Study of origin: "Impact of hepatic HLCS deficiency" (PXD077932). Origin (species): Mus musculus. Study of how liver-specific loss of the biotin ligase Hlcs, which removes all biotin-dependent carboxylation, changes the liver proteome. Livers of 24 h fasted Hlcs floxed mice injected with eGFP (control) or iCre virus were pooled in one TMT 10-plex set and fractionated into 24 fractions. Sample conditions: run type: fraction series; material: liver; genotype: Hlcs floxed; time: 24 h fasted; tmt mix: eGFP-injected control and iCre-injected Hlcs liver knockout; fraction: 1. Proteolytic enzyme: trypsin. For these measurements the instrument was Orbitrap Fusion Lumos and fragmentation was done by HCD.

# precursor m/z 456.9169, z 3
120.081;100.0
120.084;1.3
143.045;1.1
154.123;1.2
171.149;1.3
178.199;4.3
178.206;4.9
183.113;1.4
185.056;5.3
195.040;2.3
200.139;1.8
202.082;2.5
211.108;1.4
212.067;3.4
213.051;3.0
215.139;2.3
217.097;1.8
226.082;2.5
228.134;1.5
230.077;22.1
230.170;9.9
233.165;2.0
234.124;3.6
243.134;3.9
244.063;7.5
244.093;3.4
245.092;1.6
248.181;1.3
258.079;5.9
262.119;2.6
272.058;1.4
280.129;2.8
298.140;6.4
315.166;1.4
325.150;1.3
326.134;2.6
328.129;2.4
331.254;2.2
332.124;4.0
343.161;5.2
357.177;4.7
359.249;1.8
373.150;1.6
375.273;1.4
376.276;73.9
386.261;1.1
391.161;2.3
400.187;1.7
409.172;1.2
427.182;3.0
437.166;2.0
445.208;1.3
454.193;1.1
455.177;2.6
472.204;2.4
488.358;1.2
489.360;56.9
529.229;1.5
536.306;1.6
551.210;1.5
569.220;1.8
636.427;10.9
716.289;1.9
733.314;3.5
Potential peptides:
* DNLENFFIK(tmt)	near certain
Calculated monoisotopic mass: 1367.7288 Da | Error: +0.0 ppm
Fragment matches:
376.276	y1
489.360	y2
636.427	y3
230.077	b2
343.161	b3
472.204	b4
733.314	b6
359.249	y1-NH3
212.067	b2-H2O
213.051	b2-NH3
325.150	b3-H2O
326.134	b3-NH3
454.193	b4-H2O
455.177	b4-NH3
569.220	b5-NH3
716.289	b6-NH3
202.082	a2
315.166	a3
200.139	internal-NL-CO
215.139	internal-LE-CO
226.082	internal-EN-H2O
228.134	internal-NL
234.124	internal-NF-CO
243.134	internal-LE
244.093	internal-EN
262.119	internal-NF
357.177	internal-NLE
373.150	internal-ENF-H2O
391.161	internal-ENF
120.081	imm. F
230.170	cleaved tag